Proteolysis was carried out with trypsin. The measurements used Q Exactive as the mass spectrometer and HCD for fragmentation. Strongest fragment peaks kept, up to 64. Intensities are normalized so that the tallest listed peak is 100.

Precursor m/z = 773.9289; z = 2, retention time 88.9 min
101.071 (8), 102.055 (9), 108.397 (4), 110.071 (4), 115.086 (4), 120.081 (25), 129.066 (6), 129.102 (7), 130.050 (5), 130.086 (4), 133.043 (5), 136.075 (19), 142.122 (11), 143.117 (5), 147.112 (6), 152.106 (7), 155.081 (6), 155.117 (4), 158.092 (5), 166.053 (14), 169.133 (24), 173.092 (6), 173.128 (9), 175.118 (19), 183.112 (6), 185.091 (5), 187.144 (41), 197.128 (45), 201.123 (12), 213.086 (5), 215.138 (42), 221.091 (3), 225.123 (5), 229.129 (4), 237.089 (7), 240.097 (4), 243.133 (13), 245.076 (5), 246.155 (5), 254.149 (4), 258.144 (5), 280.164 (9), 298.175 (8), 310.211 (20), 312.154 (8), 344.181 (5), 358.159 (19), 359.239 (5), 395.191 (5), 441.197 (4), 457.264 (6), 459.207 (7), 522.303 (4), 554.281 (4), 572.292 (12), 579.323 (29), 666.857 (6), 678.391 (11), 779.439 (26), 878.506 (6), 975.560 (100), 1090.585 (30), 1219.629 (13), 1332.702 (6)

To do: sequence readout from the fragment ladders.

The precursor ion (m/z 773.9289, charge 2+) has a neutral mass of 1545.843 Da.

y ladder from the C-terminus, baseline water + proton = 19.018:
y1 175.118: +156.100 = R
y2 246.155: +71.037 = A
y3 359.239: +113.084 = L/I
y4 522.303: +163.064 = Y
y5 579.323: +57.020 = G
y6 678.391: +99.068 = V
y7 779.439: +101.048 = T
y8 878.506: +99.067 = V
y9 975.560: +97.054 = P
y10 1090.585: +115.025 = D
y11 1219.629: +129.044 = E
y12 1332.702: +113.073 = L/I
Beyond the last y ion, up to the whole peptide (MH+): 214.15 = a mass that would fit L/I + T

b ladder from the N-terminus, baseline proton = 1.007:
b2 215.138: +214.131 = a mass that would fit L/I + T
b4 457.264: +242.126 = a mass that would fit E + L/I, or K + N
b5 572.292: +115.028 = D

From these steps alone: [gap 214.131]LEDPVTVGYLAR. Each L may be isoleucine.

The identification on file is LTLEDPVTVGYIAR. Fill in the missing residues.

The gap of 214.131 is LT, calculated 214.132.
Its calculated mass is 1545.840 Da, and the precursor gives 1545.843.

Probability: 99%
Ions assigned:
975.560 y9
197.128 b2-H2O
215.138 b2
187.144 a2
1090.585 y10
579.323 y5
779.439 y7
310.211 b3-H2O
175.118 y1
136.075 Imm-Y
358.159 LED internal
1219.629 y11
243.133 LE internal
201.123 VT internal
572.292 b5
678.391 y6
173.128 VT-CO internal
102.055 Imm-E
280.164 PVT-H2O internal
298.175 PVT internal
312.154 DPV internal
459.207 TLED internal
183.112 VT-H2O internal
666.857 y12^2
1332.702 y12
878.506 y8
457.264 b4
225.123 LE-H2O internal
185.091 DP-CO internal
213.086 DP internal
359.239 y3
344.181 TLE internal
158.092 y1-NH3
246.155 y2
258.144 TVG internal
245.076 ED internal
554.281 b5-H2O
229.129 y2-NH3
441.197 EDPV internal
522.303 y4
221.091 GY internal